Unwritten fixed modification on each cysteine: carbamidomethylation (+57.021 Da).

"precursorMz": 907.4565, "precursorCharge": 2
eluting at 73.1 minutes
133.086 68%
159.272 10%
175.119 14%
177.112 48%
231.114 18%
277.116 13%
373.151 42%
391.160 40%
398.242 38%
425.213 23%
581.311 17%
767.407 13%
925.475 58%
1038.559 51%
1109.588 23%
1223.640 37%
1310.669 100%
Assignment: EFNISNALSASVGVSYR - confident
Mods: none | Theoretical neutral mass: 1812.9006 Da | Precursor error: -1.2 ppm | Intensity explained: 70% | Cleavages seen: 11 of 16 | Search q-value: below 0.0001 | Stretches of unproven order: E1-F2, S9-A10, S11-V12, G13-V14, S15-Y16
Peaks accounted for:
175.119,y1
277.116,b2
373.151,b3-H2O
391.160,b3
425.213,y3
581.311,y5
767.407,y7
925.475,y9
1038.559,y10
1109.588,y11
1223.640,y12
1310.669,y13

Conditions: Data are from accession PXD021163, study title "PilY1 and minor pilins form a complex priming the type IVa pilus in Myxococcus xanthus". Sample species: Myxococcus xanthus DK 1622. Conditions of this sample: strain: DK1622 derivative. Proteolysis was carried out with trypsin. Measured on Q Exactive.